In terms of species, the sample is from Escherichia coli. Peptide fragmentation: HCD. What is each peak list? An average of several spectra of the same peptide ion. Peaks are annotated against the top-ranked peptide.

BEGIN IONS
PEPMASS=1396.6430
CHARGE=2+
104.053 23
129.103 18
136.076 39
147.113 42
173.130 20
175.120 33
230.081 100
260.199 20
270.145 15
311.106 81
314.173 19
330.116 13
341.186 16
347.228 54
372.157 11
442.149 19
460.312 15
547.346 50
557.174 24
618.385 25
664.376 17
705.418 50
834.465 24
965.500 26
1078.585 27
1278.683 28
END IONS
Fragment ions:
| m/z | ion |
|---|---|
| 104.053 | Imm-M |
| 129.103 | y_1-H2O |
| 136.076 | Imm-Y |
| 147.113 | y_1 |
| 260.199 | y_2 |
| 311.106 | b_2 |
| 314.173 | internal AEL |
| 347.228 | y_3 |
| 442.149 | b_3 |
| 460.312 | y_4 |
| 547.346 | y_5 |
| 557.174 | b_4 |
| 618.385 | y_6 |
| 705.418 | y_7 |
| 834.465 | y_8 |
| 965.500 | y_9 |
| 1078.585 | y_10 |
| 1278.683 | y_12 |
Leading candidate: YM(ox)MDQNNIGSGSTVAELMESASISLK
How sure: 0.90
Not ruled out: YMM(ox)DQNNIGSGSTVAELMESASISLK - 0.10
The peaks do not settle the modification site.
Intensity explained: 72%
Protein: Methyl-accepting chemotaxis protein I (tsr, P02942)
Taxon: Escherichia coli
Stretches of unproven order: Y1-M2, Q5-V14, A15-E16